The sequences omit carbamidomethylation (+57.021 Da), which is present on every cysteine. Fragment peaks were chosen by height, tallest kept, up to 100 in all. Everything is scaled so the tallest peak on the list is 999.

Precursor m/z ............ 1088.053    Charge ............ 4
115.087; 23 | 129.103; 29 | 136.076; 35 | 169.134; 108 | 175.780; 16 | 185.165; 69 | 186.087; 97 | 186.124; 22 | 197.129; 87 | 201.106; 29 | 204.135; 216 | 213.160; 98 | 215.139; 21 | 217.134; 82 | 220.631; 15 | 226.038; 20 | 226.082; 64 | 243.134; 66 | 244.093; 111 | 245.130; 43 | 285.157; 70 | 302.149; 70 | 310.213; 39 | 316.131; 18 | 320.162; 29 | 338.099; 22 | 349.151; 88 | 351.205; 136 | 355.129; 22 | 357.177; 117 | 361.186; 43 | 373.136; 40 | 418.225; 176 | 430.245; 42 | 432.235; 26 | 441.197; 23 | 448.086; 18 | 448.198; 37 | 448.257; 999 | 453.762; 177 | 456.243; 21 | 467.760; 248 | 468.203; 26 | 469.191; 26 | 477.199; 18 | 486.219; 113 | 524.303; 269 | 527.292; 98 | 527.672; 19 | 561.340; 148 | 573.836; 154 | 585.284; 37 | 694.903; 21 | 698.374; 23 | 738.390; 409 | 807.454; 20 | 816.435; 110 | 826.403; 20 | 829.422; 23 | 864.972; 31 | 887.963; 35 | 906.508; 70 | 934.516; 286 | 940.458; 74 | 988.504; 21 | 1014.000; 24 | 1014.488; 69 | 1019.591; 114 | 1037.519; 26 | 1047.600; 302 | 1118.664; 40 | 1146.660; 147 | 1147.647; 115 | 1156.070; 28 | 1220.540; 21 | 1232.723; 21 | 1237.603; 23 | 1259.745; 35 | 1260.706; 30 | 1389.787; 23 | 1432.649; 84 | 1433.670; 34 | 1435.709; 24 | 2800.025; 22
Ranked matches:
  AAIRDPNPVIVLENELMYGQVFPMSEAAQKDDFVIPFGK, probable, 90%
Mods: none
Calculated monoisotopic mass: 4348.1912 Da
Bonds covered: 18 of 38
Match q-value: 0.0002
Species: Neurospora crassa
Neutral mass: 4348.183 Da
Interpreted peaks: 115.087: a2, 129.103: y1-H2O, 136.076: imm Y, 169.134: PV-CO internal, 185.165: VI-CO internal, 186.087: GQ internal, 186.124: y2-H2O, 197.129: PV internal, 204.135: y2, 213.160: VI internal, 215.139: LE-CO internal, 226.082: EN-H2O internal, 243.134: LE internal, 244.093: EN internal, 245.130: LM internal, 285.157: GQV internal, 302.149: PFG internal, 310.213: PVI internal, 316.131: PMS internal, 349.151: YGQ internal, 351.205: y3, 357.177: LEN internal, 361.186: b7-NH3++, 373.136: ENE internal, 418.225: b8++, 430.245: y4-H2O, 448.257: y4, 456.243: VLEN internal, 467.760: b9++, 477.199: DDFV internal, 486.219: LENE internal, 524.303: b10++, 527.292: b5, 561.340: y5, 573.836: b11++, 694.903: b13++, 738.390: b7, 816.435: b15++, 934.516: b9, 940.458: y17++, 1014.000: y18++, 1037.519: y9, 1047.600: b10, 1118.664: a11, 1146.660: b11, 1156.070: y21++, 1237.603: y22++, 1259.745: b12

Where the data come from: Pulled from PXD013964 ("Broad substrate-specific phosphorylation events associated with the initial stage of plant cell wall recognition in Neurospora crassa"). The sample under study is from Neurospora crassa. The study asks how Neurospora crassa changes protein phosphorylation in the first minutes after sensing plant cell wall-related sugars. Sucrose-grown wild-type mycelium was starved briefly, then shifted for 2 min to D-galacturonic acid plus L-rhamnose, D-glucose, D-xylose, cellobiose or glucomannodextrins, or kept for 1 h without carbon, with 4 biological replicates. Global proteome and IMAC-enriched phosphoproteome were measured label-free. Sample details: strain: FGSC 2489; genotype: wild type; medium: Vogel's salts, pre-grown on 2% sucrose; treatment: cellobiose; dose: 0.5%; time: 2 minute. Protease: trypsin. Spectrometer: Q Exactive.